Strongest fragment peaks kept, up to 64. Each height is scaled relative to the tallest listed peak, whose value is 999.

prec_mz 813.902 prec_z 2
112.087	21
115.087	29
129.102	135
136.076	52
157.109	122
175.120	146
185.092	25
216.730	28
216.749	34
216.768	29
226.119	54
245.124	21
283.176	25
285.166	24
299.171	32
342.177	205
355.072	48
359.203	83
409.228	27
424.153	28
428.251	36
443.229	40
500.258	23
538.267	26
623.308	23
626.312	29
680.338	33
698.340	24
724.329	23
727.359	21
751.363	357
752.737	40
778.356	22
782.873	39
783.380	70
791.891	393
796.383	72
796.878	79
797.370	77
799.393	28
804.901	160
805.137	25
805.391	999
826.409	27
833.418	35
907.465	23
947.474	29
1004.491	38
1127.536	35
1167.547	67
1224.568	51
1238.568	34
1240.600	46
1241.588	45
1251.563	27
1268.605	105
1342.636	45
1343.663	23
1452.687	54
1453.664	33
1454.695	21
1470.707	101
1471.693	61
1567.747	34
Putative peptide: RQTNGYLNGYTPSR
Match probability: 99%
PTMs: none
Formula: C69H107N23O23
Calculated mass: 1625.7910 Da
Bonds covered: 11 of 13
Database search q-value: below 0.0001
Protein match: Uridine-cytidine kinase 2 (Uck2, Q99PM9)
Location: 236-249
Organism: Mus musculus
Measured neutral mass: 1625.789 Da
Peak annotations:
112.087	21 imm. R-NH3
115.087	29 n/a
129.102	135 n/a
136.076	52 imm. Y
157.109	122 y1-H2O
175.120	146 y1
185.092	25 PS internal
216.730	28 n/a
216.749	34 n/a
216.768	29 n/a
226.119	54 n/a
245.124	21 y2-NH3
283.176	25 n/a
285.166	24 b2
299.171	32 n/a
342.177	205 y3-NH3
355.072	48 n/a
359.203	83 y3
409.228	27 n/a
424.153	28 n/a
428.251	36 n/a
443.229	40 y4-NH3
500.258	23 b4
538.267	26 n/a
623.308	23 y5
626.312	29 n/a
680.338	33 y6
698.340	24 n/a
724.329	23 n/a
727.359	21 n/a
751.363	357 n/a
752.737	40 n/a
778.356	22 n/a
782.873	39 n/a
783.380	70 n/a
791.891	393 n/a
796.383	72 n/a
796.878	79 n/a
797.370	77 n/a
799.393	28 n/a
804.901	160 precursor-H2O²⁺
805.137	25 n/a
805.391	999 precursor-NH3²⁺
826.409	27 n/a
833.418	35 b7
907.465	23 y8
947.474	29 b8
1004.491	38 b9
1127.536	35 y10
1167.547	67 b10
1224.568	51 y11-NH3
1238.568	34 n/a
1240.600	46 a11
1241.588	45 y11
1251.563	27 b11-NH3
1268.605	105 b11
1342.636	45 y12
1343.663	23 n/a
1452.687	54 b13
1453.664	33 y13-NH3
1454.695	21 n/a
1470.707	101 y13
1471.693	61 n/a
1567.747	34 n/a

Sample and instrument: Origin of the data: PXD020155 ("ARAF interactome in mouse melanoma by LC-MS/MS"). Sample source (organism): Mus musculus. Experimental condition: strain: NRAS-mutated mouse melanoma cells; material: cultured melanoma cells; medium: HAM F-12 with 10% fetal bovine serum; extract: anti-ARAF immunoprecipitation, on-bead tryptic digest. Enzymatic digestion was performed using trypsin. Acquisition details: instrument Q Exactive HF-X, fragmentation HCD.